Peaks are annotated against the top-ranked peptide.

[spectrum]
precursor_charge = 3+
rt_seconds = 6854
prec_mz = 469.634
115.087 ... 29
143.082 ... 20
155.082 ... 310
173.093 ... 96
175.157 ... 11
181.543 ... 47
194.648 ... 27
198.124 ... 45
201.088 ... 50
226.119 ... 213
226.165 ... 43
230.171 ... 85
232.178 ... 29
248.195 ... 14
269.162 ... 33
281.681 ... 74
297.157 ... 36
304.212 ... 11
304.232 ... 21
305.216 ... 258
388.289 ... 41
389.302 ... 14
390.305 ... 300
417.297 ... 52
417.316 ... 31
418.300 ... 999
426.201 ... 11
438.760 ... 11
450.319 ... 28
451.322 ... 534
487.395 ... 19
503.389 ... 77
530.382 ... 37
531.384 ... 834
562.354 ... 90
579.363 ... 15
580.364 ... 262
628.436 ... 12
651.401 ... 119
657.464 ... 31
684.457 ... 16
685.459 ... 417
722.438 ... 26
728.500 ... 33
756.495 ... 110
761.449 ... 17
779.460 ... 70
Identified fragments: 115.087: int. AA-CO, 143.082: int. AA, 155.082: int. PG, 173.093: int. AE-CO, 201.088: int. AE, 226.119: int. PGA, 226.165: y1++, 281.681: y2-H2O++, 297.157: int. PGAA, 305.216: tag ion, 390.305: a1, 418.300: b1, 426.201: int. PGAAE, 438.760: y6++, 451.322: y1, 503.389: a2, 531.384: b2, 562.354: y2-H2O, 580.364: y2, 628.436: b3, 651.401: y3, 657.464: a4, 685.459: b4, 722.438: y4, 728.500: a5, 756.495: b5, 761.449: y5-H2O, 779.460: y5
Possible identities:
1. (tmtpro)-IIPGAAEK(tmtpro) | 99%
Modifications: a TMTpro tag on the N-terminus and a TMTpro tag on K8 | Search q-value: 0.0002 | From protein: Septin-2 (Septin2, P42208) | Position in protein: 67-74 | Protein's organism: Mus musculus | Observed mass: 1405.880 Da | Residues the ladder does not order: none

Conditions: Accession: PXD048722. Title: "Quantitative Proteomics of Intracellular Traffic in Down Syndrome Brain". The sample comes from Mus musculus. Sample conditions: strain: Ts65Dn x B6C3F1 offspring; material: cerebral cortex synaptic fraction; extract: Triton-insoluble synaptic fraction. Digestion protease: trypsin. The data come from Orbitrap Fusion.